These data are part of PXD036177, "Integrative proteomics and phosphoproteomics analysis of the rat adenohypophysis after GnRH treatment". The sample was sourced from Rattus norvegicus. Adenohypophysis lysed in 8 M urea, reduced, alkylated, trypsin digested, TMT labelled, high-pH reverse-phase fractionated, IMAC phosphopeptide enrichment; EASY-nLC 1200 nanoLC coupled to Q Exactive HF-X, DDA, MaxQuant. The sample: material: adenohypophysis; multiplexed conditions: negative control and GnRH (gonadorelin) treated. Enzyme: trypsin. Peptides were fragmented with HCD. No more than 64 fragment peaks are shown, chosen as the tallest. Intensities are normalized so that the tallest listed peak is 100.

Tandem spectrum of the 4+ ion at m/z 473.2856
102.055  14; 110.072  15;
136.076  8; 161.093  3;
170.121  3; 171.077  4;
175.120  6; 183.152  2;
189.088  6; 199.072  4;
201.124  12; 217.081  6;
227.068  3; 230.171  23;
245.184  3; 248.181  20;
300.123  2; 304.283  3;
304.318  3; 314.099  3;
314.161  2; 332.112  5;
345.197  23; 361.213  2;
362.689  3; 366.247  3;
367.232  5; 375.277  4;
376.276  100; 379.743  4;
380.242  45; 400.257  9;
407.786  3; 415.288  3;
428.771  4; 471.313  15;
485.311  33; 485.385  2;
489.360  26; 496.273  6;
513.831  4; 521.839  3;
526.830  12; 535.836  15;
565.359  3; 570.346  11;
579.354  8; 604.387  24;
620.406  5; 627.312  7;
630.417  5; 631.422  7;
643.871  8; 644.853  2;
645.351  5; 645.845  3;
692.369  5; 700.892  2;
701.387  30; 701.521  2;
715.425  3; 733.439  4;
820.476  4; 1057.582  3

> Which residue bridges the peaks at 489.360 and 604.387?
The match is aspartate (D): gap 115.027, residue mass 115.027.

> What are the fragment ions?
y1 376.276
y2 489.360
y2²⁺ 245.184
y3 604.387
y4 733.439
b1 345.197
b3²⁺ 380.242
b4²⁺ 428.771
b5²⁺ 485.311
b6²⁺ 535.836
b7²⁺ 579.354
b8²⁺ 643.871
b9²⁺ 701.387
y4-H2O 715.425
b6-H2O²⁺ 526.830
b7-H2O²⁺ 570.346
internal TS-CO 161.093
internal TS-H2O 171.077
internal TS 189.088
internal SE-H2O 199.072
internal SE 217.081
internal SED-H2O 314.099
internal SED 332.112
internal GK(tmt) 415.288
imm. E 102.055
intact tag 230.171

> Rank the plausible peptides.
(tmt)-N(deam)GK(tmt)PITSEDIK(tmt), probability 0.99

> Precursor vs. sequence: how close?
The m/z should be 473.2842 in theory, so the error is +2.9 ppm.

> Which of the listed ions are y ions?
y1, y2, y3 and y4.